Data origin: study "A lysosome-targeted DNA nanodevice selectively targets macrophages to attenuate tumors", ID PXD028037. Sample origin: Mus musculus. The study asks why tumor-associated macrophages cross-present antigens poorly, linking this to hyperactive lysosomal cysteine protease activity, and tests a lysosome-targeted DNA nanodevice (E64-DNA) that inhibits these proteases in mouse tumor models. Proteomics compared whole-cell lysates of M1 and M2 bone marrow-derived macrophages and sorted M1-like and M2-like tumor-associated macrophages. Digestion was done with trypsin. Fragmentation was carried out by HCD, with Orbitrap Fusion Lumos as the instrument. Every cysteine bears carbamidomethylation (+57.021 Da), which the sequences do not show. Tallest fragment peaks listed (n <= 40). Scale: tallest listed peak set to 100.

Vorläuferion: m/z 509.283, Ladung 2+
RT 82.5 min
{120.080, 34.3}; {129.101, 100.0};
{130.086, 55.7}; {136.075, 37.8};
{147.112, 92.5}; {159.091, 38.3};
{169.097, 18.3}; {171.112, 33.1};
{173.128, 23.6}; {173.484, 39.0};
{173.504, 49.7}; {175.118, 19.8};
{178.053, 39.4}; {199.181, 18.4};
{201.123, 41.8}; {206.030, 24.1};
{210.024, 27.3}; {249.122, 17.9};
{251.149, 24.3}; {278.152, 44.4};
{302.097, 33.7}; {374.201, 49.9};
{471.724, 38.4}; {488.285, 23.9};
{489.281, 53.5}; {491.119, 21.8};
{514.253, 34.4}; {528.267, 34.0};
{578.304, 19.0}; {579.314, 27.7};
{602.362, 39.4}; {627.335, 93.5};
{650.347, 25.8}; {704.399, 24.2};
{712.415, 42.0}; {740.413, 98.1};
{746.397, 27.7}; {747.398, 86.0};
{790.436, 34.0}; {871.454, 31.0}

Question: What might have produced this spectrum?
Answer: MRPELIMK
ID confidence: 95%

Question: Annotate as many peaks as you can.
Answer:
147.112,y1
278.152,y2
514.253,b4
627.335,b5
740.413,b6
871.454,b7
129.101,y1-H2O
130.086,y1-NH3
712.415,y6-H2O

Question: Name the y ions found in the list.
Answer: y1 and y2.